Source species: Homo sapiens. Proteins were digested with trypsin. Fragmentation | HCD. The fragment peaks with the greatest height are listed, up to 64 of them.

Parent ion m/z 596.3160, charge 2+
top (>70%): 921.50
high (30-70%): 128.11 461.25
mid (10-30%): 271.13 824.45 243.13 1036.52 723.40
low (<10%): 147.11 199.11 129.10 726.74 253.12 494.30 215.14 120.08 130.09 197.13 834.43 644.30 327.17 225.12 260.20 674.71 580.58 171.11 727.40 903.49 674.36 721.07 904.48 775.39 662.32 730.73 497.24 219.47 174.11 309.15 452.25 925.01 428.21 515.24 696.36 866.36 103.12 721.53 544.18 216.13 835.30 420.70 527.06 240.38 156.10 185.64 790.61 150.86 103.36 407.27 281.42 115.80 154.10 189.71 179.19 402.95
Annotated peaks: y_1+ at 147.11, y_2+ at 260.20, y_4+ at 494.30, y_6+ at 723.40, y_7+ at 824.45, y_8+ at 921.50, y_8++ at 461.25, y_9+ at 1036.52, b_1+ at 156.10, b_2+ at 271.13, y_1-H2O+ at 129.10, y_1-NH3+ at 130.09, y_8-H2O+ at 903.49, y_8-NH3+ at 904.48, y_8-H2O++ at 452.25, b_2-H2O+ at 253.12, a_1+ at 128.11, a_2+ at 243.13, PT-CO internal at 171.11, PT internal at 199.11, PTQ-H2O internal at 309.15, PTQ internal at 327.17, PTQT internal at 428.21, PTQTS internal at 515.24, PTQTSF internal at 662.32, immonium F at 120.08
Plausible peptides:
#1 [Acetyl]-LDPTQTSFLK	0.99
Mass error: -0.7 ppm; Cleavages seen: 7 of 9; Species: Homo sapiens